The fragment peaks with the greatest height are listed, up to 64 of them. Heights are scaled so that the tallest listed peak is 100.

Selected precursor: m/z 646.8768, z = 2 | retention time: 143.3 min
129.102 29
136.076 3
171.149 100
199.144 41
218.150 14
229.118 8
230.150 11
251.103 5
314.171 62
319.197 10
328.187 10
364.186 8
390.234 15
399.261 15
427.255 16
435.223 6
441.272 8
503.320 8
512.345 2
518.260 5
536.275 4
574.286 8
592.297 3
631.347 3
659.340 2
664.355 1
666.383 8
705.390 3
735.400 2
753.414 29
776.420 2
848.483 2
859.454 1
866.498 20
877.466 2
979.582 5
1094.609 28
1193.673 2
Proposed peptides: {"VVDLISYIATKA": 0.99}
Modifications: none
Cleavages seen: 10 of 11
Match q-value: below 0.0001
Observed mass: 1291.739 Da
Residues whose order the peaks leave open: K11-A12
Peak annotations: 171.149 a2 | 314.171 b3 | 199.144 b2 | 753.414 y7 | 1094.609 y10 | 866.498 y8 | 427.255 b4 | 390.234 y4 | 399.261 a4 | 218.150 y2 | 230.150 int. TK | 319.197 y3 | 328.187 int. VDL | 503.320 y5 | 364.186 int. ISY | 666.383 y6 | 229.118 int. DL | 441.272 int. VDLI | 435.223 int. SYIA | 979.582 y9 | 251.103 int. SY | 136.076 imm Y | 1193.673 y11 | 735.400 y7-H2O | 848.483 y8-H2O

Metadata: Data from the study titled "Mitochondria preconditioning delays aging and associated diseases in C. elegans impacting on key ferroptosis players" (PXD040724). In terms of species, the sample is from Caenorhabditis elegans. Sample conditions: material: whole worms; extract: tryptic digest of worm lysate. Proteolysis: trypsin. The measurements were made on Q Exactive.